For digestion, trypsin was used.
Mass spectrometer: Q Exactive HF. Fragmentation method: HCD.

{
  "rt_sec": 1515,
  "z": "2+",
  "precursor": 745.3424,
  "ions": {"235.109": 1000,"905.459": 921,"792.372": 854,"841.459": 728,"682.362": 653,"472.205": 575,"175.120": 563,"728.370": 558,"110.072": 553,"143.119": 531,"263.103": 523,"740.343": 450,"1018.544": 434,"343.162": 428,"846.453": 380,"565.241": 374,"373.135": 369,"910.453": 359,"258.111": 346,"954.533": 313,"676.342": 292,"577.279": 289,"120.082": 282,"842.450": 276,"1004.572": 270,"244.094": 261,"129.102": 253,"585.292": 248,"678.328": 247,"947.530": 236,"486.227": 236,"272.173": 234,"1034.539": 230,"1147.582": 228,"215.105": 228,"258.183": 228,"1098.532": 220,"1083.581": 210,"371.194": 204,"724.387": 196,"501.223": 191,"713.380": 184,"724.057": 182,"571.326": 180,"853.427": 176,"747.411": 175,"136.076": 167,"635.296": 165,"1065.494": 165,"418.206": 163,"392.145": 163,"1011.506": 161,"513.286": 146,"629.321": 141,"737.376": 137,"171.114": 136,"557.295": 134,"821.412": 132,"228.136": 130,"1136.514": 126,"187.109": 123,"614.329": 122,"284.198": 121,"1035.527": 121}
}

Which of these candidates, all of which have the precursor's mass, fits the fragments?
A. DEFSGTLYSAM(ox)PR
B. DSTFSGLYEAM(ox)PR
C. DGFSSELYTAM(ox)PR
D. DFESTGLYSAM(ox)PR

Answer: D
Totals of matched b and y ions: 8 for A, 2 for B, 2 for C and 10 for D.

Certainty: very strong, 98%
Fragment matches:
235.109	a2+
175.120	y1+
263.103	b2+
740.343	y6+
846.453	y8-CH4SO+
910.453	y8+
676.342	y6-CH4SO+
577.279	y5+
120.082	immonium F
272.173	y2+
1098.532	y10+
853.427	y7+
136.076	immonium Y
392.145	b3+
1011.506	y9+